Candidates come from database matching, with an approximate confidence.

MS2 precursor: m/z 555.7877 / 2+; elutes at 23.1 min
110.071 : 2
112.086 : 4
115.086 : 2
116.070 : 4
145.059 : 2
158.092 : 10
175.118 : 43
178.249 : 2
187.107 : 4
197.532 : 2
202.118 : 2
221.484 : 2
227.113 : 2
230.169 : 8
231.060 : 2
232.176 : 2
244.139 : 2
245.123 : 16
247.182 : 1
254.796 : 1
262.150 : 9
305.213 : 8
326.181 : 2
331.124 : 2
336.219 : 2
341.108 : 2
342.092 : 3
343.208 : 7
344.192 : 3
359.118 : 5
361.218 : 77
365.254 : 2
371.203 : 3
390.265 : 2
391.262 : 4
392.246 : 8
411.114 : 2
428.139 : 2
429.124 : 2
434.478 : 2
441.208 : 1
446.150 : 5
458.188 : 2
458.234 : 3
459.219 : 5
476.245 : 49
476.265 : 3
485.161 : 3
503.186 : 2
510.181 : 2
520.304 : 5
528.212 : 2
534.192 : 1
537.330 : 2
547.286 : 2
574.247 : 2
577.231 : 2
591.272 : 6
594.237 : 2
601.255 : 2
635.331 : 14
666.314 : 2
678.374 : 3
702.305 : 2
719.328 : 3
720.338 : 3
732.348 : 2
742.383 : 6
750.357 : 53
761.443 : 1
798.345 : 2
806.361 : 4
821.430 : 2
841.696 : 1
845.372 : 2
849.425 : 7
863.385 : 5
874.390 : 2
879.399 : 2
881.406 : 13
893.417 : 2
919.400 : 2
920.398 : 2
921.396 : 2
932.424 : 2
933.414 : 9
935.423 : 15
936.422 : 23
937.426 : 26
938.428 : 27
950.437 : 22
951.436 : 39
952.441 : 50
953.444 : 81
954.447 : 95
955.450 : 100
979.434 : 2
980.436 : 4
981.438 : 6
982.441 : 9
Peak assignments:
| m/z | ion |
|---|---|
| 175.118 | y1 +R |
| 262.150 | y2 +S |
| 361.218 | y3 +V |
| 476.245 | y4 +D |
| 591.272 | y5 +D |
| 719.328 | y6 +Q |
| 392.246 | b1 +(tmtpro)-S |
| 520.304 | b2 +Q |
| 635.331 | b3 +D |
| 750.357 | b4 +D |
| 849.425 | b5 +V |
| 158.092 | y1-17 |
| 244.139 | y2-18 |
| 245.123 | y2-17 |
| 343.208 | y3-18 |
| 344.192 | y3-17 |
| 458.234 | y4-18 |
| 459.219 | y4-17 |
| 574.247 | y5-17 |
| 702.305 | y6-17 |
| 732.348 | b4-18 |
| 821.430 | a5 |
| 359.118 | int. QDD |
| 458.188 | int. QDDV |
| 112.086 | Imm-R-17 |
| 305.213 | cleaved tag |
Peptide call: (tmtpro)-SQDDVSR (99%)
Precursor mass error: -2.6 ppm
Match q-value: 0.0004
Source protein: Collagen alpha-3(VI) chain (COL6A3, P12111)
Position in protein: 1552-1558
Protein's organism: Homo sapiens
Neutral mass: 1109.561 Da

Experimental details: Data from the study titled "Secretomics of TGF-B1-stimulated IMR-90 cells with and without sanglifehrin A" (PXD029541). Derived from Homo sapiens. The study asks whether the natural product sanglifehrin A, which targets the collagen chaperone cyclophilin B, reduces collagen secretion by activated myofibroblasts. The secreted proteins of TGF-beta1-stimulated IMR-90 lung fibroblasts, with and without sanglifehrin A, were profiled by TMT-labelled quantitative proteomics. Each run holds a fraction of one multiplexed pool. Experimental condition: strain: IMR-90; material: lung fibroblast culture supernatant (secretome); method: TMT multiplexed, Orbitrap Fusion Lumos; extract: tryptic peptides. Enzyme: trypsin.